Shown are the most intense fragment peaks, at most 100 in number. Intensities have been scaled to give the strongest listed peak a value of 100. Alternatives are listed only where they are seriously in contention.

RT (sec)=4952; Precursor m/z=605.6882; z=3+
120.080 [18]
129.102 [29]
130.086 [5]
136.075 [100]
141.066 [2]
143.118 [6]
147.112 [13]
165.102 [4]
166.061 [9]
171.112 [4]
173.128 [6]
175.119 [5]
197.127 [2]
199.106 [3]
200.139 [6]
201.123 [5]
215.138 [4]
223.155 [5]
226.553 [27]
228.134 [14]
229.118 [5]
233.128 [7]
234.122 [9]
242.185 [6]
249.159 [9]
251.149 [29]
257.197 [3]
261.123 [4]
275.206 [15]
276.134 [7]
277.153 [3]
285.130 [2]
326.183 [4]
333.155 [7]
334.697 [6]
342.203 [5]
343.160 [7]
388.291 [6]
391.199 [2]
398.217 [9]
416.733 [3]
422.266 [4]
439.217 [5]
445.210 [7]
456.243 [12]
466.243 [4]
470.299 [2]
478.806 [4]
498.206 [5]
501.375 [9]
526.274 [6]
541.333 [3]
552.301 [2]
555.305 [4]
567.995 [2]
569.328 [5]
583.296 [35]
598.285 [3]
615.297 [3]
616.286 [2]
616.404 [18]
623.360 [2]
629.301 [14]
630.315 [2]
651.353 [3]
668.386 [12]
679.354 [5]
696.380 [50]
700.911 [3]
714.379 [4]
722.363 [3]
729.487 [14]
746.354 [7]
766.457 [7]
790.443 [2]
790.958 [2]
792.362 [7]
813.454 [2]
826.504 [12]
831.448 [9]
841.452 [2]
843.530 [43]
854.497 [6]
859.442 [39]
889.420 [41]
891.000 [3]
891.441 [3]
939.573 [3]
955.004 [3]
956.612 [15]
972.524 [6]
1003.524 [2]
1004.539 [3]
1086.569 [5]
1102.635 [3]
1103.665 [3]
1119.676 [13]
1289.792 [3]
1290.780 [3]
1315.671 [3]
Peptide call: LHFQGIYINLDLLKK [99%]
Formula: C87H139N21O21
Precursor error: -1.5 ppm
Intensity explained: 71%
Bonds covered: 14 of 14
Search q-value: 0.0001
Protein match: ABC-type sugar transport system, periplasmic component (Ferpe_0452, H9UAP9)
Position in protein: 132-146
Taxon: Fervidobacterium pennivorans
Observed mass: 1814.043 Da
Peak identities: 120.080 = Imm-F, 129.102 = y1-H2O, 130.086 = y1-NH3, 136.075 = Imm-Y, 143.118 = internal GI-CO, 147.112 = y1, 171.112 = internal GI, 200.139 = internal IN-CO, 201.123 = internal LD-CO, 223.155 = a2, 228.134 = internal IN, 229.118 = internal LD, 242.185 = internal LK, 249.159 = internal IY-CO, 251.149 = b2, 257.197 = y2-H2O, 275.206 = y2, 276.134 = internal FQ, 277.153 = internal IY, 333.155 = internal FQG, 342.203 = internal LDL, 343.160 = internal NLD, 388.291 = y3, 391.199 = internal YIN, 398.217 = b3, 422.266 = y7 2+, 456.243 = internal INLD, 470.299 = y8-NH3 2+, 478.806 = y8 2+, 501.375 = y4, 526.274 = b4, 555.305 = a5, 567.995 = y14 3+, 583.296 = b5, 616.404 = y5, 668.386 = a6, 679.354 = b6-NH3, 696.380 = b6, 700.911 = y12-NH3 2+, 714.379 = b12 2+, 729.487 = y6, 826.504 = y7-NH3, 831.448 = a7, 843.530 = y7, 859.442 = b7, 956.612 = y8, 972.524 = b8, 1086.569 = b9, 1119.676 = y9

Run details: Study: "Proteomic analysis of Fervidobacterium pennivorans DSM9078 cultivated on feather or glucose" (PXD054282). Species sampled: Fervidobacterium pennivorans DSM 9078. Conditions of this sample: strain: DSM 9078; genome: CP003260. Proteins were subjected to digestion with trypsin. Analysis was carried out on Orbitrap Exploris 480.